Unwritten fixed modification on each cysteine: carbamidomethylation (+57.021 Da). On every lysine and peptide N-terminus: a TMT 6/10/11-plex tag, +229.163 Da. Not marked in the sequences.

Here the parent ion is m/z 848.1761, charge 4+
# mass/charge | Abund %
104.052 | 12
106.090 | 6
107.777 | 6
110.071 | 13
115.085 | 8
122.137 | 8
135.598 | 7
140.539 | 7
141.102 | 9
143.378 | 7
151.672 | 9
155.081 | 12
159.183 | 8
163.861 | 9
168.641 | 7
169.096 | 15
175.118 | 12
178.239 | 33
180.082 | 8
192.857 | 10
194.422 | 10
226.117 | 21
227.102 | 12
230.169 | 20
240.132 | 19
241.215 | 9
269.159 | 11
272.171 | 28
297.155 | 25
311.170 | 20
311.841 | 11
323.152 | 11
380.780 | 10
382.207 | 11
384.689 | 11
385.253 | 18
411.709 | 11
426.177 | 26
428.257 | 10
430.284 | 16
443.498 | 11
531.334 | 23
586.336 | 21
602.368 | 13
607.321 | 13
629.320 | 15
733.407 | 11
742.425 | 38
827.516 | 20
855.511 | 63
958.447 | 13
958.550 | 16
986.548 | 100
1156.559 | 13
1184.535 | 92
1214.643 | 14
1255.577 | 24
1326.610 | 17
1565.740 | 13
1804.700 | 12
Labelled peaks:
175.118: y1 +R
272.171: y2 +P
385.253: y3 +I
629.320: y5 +ED
958.447: y8 +EAE
1184.535: y10 +PE
1255.577: y11 +A
1326.610: y12 +A
1565.740: y15 +PAA
586.336: b3 +IQD
742.425: b5 +VG
855.511: b6 +L
986.548: b7 +M
1214.643: b9 +PM
827.516: a6
958.550: a7
141.102: int. AP-CO
155.081: int. PG
169.096: int. AP
226.117: int. PGA
227.102: int. PE
240.132: int. AAP
297.155: int. PGAA
311.170: int. AAPA
382.207: int. PAAAA
104.052: M immonium
230.169: tag ion
Call: IQDVGLMPMGGTVPGAAPAAAAPEEAEEDIPR 90%
Modifications: only the fixed ones
Calculated mass: 3388.6846 Da
Mass error: -2.7 ppm
Intensity explained: 64%
Bonds covered: 14 of 31
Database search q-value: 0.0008
Measured neutral mass: 3388.675 Da

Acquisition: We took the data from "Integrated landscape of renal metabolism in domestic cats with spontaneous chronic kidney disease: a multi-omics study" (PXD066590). Sample from Felis catus. Conditions of this sample: material: kidney cortex. Proteolysis was carried out with trypsin. Spectra from Orbitrap Fusion Lumos.